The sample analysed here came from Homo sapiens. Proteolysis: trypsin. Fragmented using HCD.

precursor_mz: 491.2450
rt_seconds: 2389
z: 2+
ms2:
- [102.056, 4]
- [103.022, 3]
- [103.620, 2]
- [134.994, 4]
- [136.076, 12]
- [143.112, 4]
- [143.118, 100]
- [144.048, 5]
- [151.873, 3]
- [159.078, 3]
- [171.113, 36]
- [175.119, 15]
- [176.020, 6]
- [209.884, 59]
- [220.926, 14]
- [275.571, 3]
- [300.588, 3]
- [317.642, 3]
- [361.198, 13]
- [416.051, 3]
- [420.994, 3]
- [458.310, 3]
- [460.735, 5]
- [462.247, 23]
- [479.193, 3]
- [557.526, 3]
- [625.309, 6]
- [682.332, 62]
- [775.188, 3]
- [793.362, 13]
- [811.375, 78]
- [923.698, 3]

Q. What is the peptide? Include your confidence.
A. GLEGYTWR
Certainty: 99%

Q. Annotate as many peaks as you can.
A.
102.056	imm E
136.076	imm Y
143.118	a2
171.113	b2
175.119	y1
361.198	y2
462.247	y3
625.309	y4
682.332	y5
793.362	y6-H2O
811.375	y6

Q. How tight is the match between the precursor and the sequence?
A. Computed m/z 491.2431, giving +3.9 ppm error.